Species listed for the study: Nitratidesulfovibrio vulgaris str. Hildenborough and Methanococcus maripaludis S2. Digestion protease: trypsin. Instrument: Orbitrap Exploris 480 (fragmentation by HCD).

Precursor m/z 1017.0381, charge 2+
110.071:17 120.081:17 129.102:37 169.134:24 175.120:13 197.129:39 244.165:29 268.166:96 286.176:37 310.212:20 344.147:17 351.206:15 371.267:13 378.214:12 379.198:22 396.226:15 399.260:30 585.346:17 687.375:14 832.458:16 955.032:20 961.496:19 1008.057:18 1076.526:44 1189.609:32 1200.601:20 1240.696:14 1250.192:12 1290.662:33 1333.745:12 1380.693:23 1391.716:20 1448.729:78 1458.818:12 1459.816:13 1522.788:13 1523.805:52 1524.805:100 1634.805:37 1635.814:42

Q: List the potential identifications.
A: ATIIWGTTIDETLENSLR, probability 0.99

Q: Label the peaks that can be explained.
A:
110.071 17 n/a
120.081 17 n/a
129.102 37 n/a
169.134 24 n/a
175.120 13 y1
197.129 39 n/a
244.165 29 n/a
268.166 96 b3-H2O
286.176 37 b3
310.212 20 n/a
344.147 17 n/a
351.206 15 n/a
371.267 13 a4
378.214 12 n/a
379.198 22 n/a
396.226 15 n/a
399.260 30 b4
585.346 17 b5
687.375 14 n/a
832.458 16 y7
955.032 20 n/a
961.496 19 y8
1008.057 18 n/a
1076.526 44 y9
1189.609 32 y10
1200.601 20 n/a
1240.696 14 n/a
1250.192 12 n/a
1290.662 33 y11
1333.745 12 n/a
1380.693 23 n/a
1391.716 20 y12
1448.729 78 y13
1458.818 12 n/a
1459.816 13 n/a
1522.788 13 n/a
1523.805 52 n/a
1524.805 100 n/a
1634.805 37 y14
1635.814 42 y14 13C

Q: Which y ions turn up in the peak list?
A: y1, y7, y8, y9, y10, y11, y12, y13 and y14.

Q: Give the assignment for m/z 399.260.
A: m/z 399.260, ion b4, the first 4 residues (ATII), charge 1+.

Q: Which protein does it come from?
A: Cell division protein FtsZ (ftsZ, Q6LXB6, Methanococcus maripaludis), residues 313 to 330.